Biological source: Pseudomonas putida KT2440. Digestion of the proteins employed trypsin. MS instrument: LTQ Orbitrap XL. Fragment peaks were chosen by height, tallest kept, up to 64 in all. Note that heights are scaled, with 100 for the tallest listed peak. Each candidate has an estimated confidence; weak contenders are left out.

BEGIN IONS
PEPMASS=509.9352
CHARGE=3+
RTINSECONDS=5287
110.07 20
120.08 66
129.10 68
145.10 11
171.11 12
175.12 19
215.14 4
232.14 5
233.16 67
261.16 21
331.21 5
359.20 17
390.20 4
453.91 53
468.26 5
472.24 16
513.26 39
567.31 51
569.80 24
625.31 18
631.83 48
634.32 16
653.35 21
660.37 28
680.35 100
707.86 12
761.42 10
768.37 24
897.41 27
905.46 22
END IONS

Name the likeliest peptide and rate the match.
LFEIKENGEHVGR
Probability correct: 0.99

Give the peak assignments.
imm. H 110.07, imm. F 120.08, y1 175.12, y2 232.14, a2 233.16, b2 261.16, y3 331.21, b3 390.20, y4 468.26, y12^3 472.24, y9^2 513.26, y10^2 569.80, y11-18^2 625.31, y11^2 634.32, y12^2 707.86, y7 768.37, y8 897.41